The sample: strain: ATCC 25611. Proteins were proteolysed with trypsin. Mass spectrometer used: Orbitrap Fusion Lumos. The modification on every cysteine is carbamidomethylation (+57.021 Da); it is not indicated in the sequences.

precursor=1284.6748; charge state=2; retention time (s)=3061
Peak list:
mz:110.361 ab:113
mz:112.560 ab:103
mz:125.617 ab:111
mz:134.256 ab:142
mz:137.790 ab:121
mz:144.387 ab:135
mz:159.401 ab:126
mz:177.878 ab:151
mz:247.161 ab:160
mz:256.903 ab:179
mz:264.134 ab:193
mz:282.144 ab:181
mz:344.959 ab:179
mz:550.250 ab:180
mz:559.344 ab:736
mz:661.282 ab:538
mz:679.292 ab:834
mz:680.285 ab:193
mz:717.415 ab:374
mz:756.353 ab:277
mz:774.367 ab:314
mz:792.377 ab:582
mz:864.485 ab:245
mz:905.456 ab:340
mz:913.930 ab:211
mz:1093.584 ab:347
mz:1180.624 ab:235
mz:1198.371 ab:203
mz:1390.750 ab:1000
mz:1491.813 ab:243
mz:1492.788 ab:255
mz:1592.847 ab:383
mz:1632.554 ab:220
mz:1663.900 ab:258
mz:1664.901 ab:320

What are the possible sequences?
- PTTYSEIIATTPISGTAFGTPTTLK	very strong

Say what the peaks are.
y5 559.344
y7 717.415
y8 864.485
y11 1093.584
y12 1180.624
y14 1390.750
y15 1491.813
y16 1592.847
y17 1663.900
b5 550.250
b6 679.292
b7 792.377
b8 905.456
b3-H2O 282.144
b6-H2O 661.282
b7-H2O 774.367
y17 M+1 1664.901

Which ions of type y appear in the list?
y5, y7, y8, y11, y12, y14, y15, y16 and y17.

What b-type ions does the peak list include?
b5, b6, b7 and b8.

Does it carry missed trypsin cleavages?
No site was missed.

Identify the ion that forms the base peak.
Identity of m/z 1390.750: y14 - the last 14 residues (PISGTAFGTPTTLK), charge 1+.